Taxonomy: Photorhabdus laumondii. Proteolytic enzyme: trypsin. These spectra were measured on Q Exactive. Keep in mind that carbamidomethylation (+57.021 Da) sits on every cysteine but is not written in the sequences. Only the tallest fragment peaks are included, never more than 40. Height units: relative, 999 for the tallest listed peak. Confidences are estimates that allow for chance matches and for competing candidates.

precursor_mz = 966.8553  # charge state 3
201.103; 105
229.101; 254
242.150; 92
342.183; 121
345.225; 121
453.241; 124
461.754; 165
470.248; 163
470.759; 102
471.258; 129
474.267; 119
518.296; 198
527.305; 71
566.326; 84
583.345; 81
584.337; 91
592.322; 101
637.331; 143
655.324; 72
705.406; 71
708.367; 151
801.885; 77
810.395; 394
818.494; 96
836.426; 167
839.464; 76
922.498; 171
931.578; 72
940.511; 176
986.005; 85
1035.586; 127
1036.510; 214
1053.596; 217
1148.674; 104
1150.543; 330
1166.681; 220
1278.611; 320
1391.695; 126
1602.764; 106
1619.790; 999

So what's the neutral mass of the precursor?
Multiplying (m/z − 1.00728) by 3 gives a neutral mass of 2897.544 Da.

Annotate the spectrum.
345.225 y3 +AVR, 474.267 y4 +E, 637.331 y5 +Y, 708.367 y6 +A, 836.426 y7 +Q, 1036.510 y9 +AE, 1150.543 y10 +N, 1278.611 y11 +Q, 1391.695 y12 +I, 1619.790 y14 +PM, 810.395 y14^2, 242.150 b2 +QL, 583.345 b5 +LDI, 839.464 b8 +GAQ, 940.511 b9 +T, 1053.596 b10 +L, 1166.681 b11 +L, 1602.764 y14-17, 801.885 y14-17^2, 922.498 b9-18, 1035.586 b10-18, 1148.674 b11-18, 201.103 int(PM-28), 229.101 int(PM), 342.183 int(IPM), 470.248 int(PMIQ), 655.324 int(PMIQNA)

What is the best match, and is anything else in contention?
QLLDIGAQTLLIPMIQNAEQAYEAVR (prob. 0.99)